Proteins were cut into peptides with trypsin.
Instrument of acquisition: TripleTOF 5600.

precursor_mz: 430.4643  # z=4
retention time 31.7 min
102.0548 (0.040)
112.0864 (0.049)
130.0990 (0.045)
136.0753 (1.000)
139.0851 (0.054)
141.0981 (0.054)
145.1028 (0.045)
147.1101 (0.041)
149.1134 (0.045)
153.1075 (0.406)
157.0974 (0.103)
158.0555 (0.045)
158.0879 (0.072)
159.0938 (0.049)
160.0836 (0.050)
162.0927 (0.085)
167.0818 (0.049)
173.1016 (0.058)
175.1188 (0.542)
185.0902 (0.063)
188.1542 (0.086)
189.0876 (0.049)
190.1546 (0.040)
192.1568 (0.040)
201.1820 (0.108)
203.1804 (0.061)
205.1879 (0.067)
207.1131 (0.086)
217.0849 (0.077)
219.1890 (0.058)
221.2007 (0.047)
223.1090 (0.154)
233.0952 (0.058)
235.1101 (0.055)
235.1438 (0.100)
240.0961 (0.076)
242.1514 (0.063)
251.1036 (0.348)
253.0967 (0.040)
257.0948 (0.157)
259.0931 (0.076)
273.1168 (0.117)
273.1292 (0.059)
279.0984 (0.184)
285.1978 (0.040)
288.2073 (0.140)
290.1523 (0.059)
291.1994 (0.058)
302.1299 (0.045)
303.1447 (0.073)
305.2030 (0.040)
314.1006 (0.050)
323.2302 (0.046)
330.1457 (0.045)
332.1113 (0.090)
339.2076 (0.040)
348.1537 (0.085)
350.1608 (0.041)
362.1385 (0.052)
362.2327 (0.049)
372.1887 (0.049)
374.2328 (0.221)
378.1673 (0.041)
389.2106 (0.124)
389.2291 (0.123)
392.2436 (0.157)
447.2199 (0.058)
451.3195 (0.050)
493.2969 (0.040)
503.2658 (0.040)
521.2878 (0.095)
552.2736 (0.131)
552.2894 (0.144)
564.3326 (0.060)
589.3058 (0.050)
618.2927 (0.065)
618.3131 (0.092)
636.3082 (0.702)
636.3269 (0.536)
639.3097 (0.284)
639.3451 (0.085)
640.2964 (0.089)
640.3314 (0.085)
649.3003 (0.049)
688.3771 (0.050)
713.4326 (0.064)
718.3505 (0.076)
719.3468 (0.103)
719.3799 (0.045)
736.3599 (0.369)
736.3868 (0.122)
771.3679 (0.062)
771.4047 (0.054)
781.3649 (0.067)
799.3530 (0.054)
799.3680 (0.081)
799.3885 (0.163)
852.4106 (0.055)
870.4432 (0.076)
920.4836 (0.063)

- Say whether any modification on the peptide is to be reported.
  Yes. On the peptide: an iTRAQ 8-plex tag on the N-terminus.

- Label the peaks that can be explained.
    175.1188 y1 +R
  389.2106 y3 +VD
  552.2736 y4 +Y
  639.3097 y5 +S
  736.3599 y6 +P
  920.4836 y8 +AL
  392.2436 b1 +(itraq8)-S
  521.2878 b2 +E
  636.3082 b3 +D
  799.3680 b4 +Y
  273.1168 y2-NH3
  372.1887 y3-NH3
  718.3505 y6-H2O
  719.3468 y6-NH3
  618.3131 b3-H2O
  781.3649 b4-H2O
  852.4106 b5-H2O
  493.2969 a2
  330.1457 internal PSY-H2O
  348.1537 internal PSY
  378.1673 internal YVD
  447.2199 internal PSYV
  102.0548 Imm-E
  112.0864 Imm-R-NH3
  136.0753 Imm-Y

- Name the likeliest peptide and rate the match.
  (itraq8)-SEDYALPSYVDR
Conf.: very strong

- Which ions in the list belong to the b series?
  b1, b2, b3 and b4.

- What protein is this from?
  Cytochrome c oxidase subunit 4 (COX4I1, A0ABI7WGZ5), residues 39 to 50.